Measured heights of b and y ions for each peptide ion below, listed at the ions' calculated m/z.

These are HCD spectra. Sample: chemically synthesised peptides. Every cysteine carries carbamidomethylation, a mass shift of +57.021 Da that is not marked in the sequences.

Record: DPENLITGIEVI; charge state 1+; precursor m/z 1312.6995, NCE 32
132.102;15 y1,213.087;43 b2,342.130;114 b3,456.173;451 b4,569.257;1000 b5,631.366;24 y6,682.341;310 b6,783.388;89 b7
840.410;156 b8,953.494;56 b9

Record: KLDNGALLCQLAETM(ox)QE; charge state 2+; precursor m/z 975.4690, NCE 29
148.060;313 y1,242.186;259 b2,276.119;920 y2,423.154;1000 y3,524.202;480 y4,599.315;397 b6,712.399;590 b7,724.282;256 y6
825.483;778 b8,985.514;381 b9,1113.572;451 b10,1226.656;627 b11,1297.693;532 b12,1426.736;465 b13

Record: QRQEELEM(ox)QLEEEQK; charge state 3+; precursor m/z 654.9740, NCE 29
147.113;756 y1,275.171;249 y2,336.159;155 b5²⁺,404.214;110 y3,413.226;96 b3,457.222;285 b7²⁺,525.742;141 y8²⁺,530.740;247 b8²⁺
533.257;396 y4,542.268;243 b4,594.769;106 b9²⁺,646.806;465 y10²⁺,651.311;161 b10²⁺,662.299;1000 y5,671.311;912 b5,775.383;726 y6
784.395;764 b6,903.442;325 y7,913.437;692 b7,1050.477;458 y8,1060.473;151 b8,1179.520;138 y9

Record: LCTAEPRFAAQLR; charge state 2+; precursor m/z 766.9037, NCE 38
175.119;602 y1,274.122;283 b2,288.203;70 y2,375.170;83 b3,416.262;32 y3,446.207;15 b4,479.783;1000 y8²⁺,544.304;17 y9²⁺
558.336;96 y5,575.249;12 b5,579.823;50 y10²⁺,630.346;59 y11²⁺,705.404;191 y6,710.362;45 y12²⁺,828.403;34 b7,958.558;19 y8
1046.509;19 b9,1117.546;63 b10,1245.604;83 b11,1358.688;34 b12

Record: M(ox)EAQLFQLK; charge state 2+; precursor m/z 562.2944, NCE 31
147.113;283 y1,260.197;341 y2,277.085;521 b2,348.122;458 b3,388.255;236 y3,388.737;9 y6²⁺,476.181;169 b4,535.324;740 y4
589.265;116 b5,648.408;603 y5,736.333;35 b6,776.466;556 y6,847.504;1000 y7,864.392;36 b7,976.546;203 y8

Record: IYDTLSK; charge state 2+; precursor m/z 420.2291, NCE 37
147.113;255 y1,234.145;1000 y2,277.155;27 b2,347.229;251 y3,448.277;274 y4,493.229;10 b4,563.304;291 y5,726.367;243 y6

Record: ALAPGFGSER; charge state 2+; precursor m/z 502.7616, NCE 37
175.119;205 y1,185.128;648 b2,256.166;51 b3,298.145;16 y5²⁺,375.182;546 y7²⁺,391.194;41 y3,410.701;30 y8²⁺,448.215;263 y4
595.283;306 y5,652.305;1000 y6,749.358;883 y7,820.395;193 y8

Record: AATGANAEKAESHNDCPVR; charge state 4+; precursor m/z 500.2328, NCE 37
143.081;552 b2,175.119;337 y1,186.124;25 y3²⁺,244.129;43 b3,274.187;30 y2,371.240;462 y3,438.207;29 y11³⁺,449.203;238 y7²⁺
492.719;205 y8²⁺,504.900;75 y13³⁺,531.271;1000 y4,542.914;169 y14³⁺,557.241;130 y9²⁺,566.594;101 y15³⁺,585.601;275 y16³⁺,592.759;553 y10²⁺
619.283;74 y17³⁺,646.298;469 y5,656.807;459 y11²⁺,721.328;340 y12²⁺,756.847;388 y13²⁺,760.341;875 y6,813.868;205 y14²⁺,849.387;85 y15²⁺
877.897;106 y16²⁺,897.400;236 y7,984.432;345 y8,1113.474;269 y9,1184.511;331 y10,1312.606;79 y11

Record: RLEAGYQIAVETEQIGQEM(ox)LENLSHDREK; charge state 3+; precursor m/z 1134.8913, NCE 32
147.113;124 y1,270.192;86 b2,399.235;220 b3,409.711;226 b7²⁺,432.257;908 y3,466.253;543 b8²⁺,470.272;169 b4,499.754;119 y8²⁺
501.772;710 b9²⁺,527.294;190 b5,547.283;545 y4,551.306;445 b10²⁺,564.276;167 y9²⁺,615.828;240 b11²⁺,620.818;170 y10²⁺,666.351;177 b12²⁺
684.342;558 y5,690.357;387 b6,694.335;198 y11²⁺,730.873;85 b13²⁺,758.857;106 y12²⁺,771.374;1000 y6,794.902;126 b14²⁺,818.416;895 b7
851.397;623 y14²⁺,884.458;431 y7,907.939;230 y15²⁺,931.500;977 b8,971.968;93 y16²⁺,998.501;661 y8,1002.537;917 b9,1008.505;124 b18²⁺
1036.489;103 y17²⁺,1101.605;987 b10,1127.544;423 y9,1151.534;93 y19²⁺,1201.069;76 y20²⁺,1230.648;640 b11,1236.587;114 y21²⁺,1240.628;250 y10
1331.695;229 b12,1387.663;184 y11,1460.738;504 b13,1486.209;153 b26²⁺,1516.706;102 y12,1588.797;442 b14,1814.870;76 y15

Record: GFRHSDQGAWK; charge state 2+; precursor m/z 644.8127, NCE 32
147.113;1000 y1,333.192;640 y2,361.198;150 b3,443.202;477 b8²⁺,461.251;97 y4,464.717;144 y8²⁺,478.720;540 b9²⁺,498.257;72 b4
571.760;199 b10²⁺,585.289;84 b5,589.309;246 y5,700.316;719 b6,828.375;126 b7,885.396;143 b8,928.427;606 y8,956.433;963 b9
1142.513;388 b10

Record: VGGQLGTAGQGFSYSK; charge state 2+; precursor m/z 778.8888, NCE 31
147.113;86 y1,157.097;174 b2,214.119;68 b3,234.145;220 y2,342.177;534 b4,397.208;124 y3,455.261;151 b5,484.240;301 y4
512.283;33 b6,613.330;33 b7,631.309;92 y5,684.367;35 b8,688.330;331 y6,816.389;72 y7,873.410;536 y8,944.447;426 y9
1045.495;246 y10,1073.537;23 b12,1102.516;1000 y11,1215.600;339 y12,1343.659;18 y13,1457.702;31 y15